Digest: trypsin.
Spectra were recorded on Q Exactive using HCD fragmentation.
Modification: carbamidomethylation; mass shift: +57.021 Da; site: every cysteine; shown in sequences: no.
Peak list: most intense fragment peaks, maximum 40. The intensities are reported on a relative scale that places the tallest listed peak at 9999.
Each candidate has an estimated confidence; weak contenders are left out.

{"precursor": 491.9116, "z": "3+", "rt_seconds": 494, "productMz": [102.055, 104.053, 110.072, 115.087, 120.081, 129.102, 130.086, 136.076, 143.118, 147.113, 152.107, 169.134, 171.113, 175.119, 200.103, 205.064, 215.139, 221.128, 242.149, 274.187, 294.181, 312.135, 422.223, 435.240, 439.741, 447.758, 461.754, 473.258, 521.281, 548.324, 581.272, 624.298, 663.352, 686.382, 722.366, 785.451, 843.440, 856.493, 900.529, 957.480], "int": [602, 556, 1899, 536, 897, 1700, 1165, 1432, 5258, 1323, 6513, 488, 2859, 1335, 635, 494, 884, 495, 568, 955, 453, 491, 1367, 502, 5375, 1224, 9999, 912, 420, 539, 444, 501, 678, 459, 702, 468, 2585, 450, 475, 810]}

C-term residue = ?
Arginine, symbol R.

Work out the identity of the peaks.
y(1) +R at 175.119, y(6) at 843.440, y(6)^2 at 422.223, y(7) +N at 957.480, y(9)^2 +GM(ox) at 581.272, b(2) +AV at 171.113, b(3) +A at 242.149, a(2) at 143.118, internal AAG at 200.103, imm M at 104.053

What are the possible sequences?
AVAAGM(ox)NPM(ox)DLK(cr)R, 99%

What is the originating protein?
Chaperonin GroEL (groEL, P0A6F7), residues 106 to 118.

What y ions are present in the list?
y1, y6, y7 and y9.

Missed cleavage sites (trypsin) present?
Missed sites: 0.

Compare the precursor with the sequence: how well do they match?
By calculation the m/z is 491.9111, which means an error of +0.9 ppm.